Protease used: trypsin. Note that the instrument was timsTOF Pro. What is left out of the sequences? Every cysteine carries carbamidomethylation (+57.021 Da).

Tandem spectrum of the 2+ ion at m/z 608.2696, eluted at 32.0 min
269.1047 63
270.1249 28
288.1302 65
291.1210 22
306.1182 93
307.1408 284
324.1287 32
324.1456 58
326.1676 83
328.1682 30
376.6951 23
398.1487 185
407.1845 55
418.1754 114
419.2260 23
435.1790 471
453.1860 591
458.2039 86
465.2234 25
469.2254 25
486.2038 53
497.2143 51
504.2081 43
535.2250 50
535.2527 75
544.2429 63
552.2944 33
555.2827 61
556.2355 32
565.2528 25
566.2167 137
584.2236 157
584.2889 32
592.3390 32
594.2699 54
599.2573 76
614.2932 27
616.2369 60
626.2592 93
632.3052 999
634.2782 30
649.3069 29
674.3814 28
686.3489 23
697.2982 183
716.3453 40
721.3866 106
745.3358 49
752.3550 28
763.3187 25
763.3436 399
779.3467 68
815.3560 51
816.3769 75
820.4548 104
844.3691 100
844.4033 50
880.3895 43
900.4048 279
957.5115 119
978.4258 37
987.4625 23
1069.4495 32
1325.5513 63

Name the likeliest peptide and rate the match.
EWHMPVECK
P(correct): 0.99
Other contenders: nothing close

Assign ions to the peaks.
307.1408 -> y_2, 535.2527 -> y_4, 632.3052 -> y_5, 763.3436 -> y_6, 900.4048 -> y_7, 453.1860 -> b_3, 584.2236 -> b_4, 418.1754 -> y_3-H2O, 614.2932 -> y_5-H2O, 745.3358 -> y_6-H2O, 1069.4495 -> y_8-NH3, 435.1790 -> b_3-H2O, 566.2167 -> b_4-H2O, 288.1302 -> a_2, 556.2355 -> a_4, 599.2573 -> precursor-H2O(2+), 269.1047 -> HM internal, 324.1456 -> WH internal, 326.1676 -> PVE internal, 328.1682 -> MPV internal, 465.2234 -> HMPV internal

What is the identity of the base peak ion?
The ion at m/z 632.3052 is y_5, corresponding to the last 5 residues (PVECK), charge 1+.

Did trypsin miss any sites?
No, none.

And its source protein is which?
Complement factor H (LOC106595673, A0ABM3CBC1, Salmo salar), residues 686 to 694; number of other genes with the same peptide: 1.

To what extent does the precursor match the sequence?
Theoretical m/z = 608.2679, thus error = +2.8 ppm.